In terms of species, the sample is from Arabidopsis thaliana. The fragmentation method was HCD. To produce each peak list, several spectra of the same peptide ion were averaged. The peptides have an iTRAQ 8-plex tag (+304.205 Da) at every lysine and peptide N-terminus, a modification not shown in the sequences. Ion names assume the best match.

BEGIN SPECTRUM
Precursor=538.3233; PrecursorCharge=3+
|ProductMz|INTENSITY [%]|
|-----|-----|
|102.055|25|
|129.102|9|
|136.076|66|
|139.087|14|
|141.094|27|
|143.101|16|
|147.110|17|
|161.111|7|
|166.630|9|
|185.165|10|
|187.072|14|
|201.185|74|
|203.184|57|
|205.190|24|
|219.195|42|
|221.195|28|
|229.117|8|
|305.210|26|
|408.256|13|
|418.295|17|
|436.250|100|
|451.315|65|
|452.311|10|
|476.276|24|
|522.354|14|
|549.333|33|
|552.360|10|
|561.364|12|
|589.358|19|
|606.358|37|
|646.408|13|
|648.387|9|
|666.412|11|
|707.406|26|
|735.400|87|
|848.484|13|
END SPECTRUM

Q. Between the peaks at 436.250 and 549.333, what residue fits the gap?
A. Observed 113.083, residue mass 113.084, matched to leucine or isoleucine (L/I).

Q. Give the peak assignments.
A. 102.055 (immonium E), 187.072 (internal GE), 305.210 (cleaved tag), 408.256 (a1), 436.250 (b1), 451.315 (y1), 452.311 (y1 isotope), 549.333 (b2), 552.360 (y2), 589.358 (y8^2+), 606.358 (b3), 648.387 (y3-H2O), 666.412 (y3), 707.406 (a4), 735.400 (b4), 848.484 (b5)

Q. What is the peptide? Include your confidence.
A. MIGELVNTK [0.99]

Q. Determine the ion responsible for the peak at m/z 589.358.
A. m/z 589.358 represents y8^2+, namely the last 8 residues (IGELVNTK), charge 2+.

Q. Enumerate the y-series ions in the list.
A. y1, y2, y3 and y8.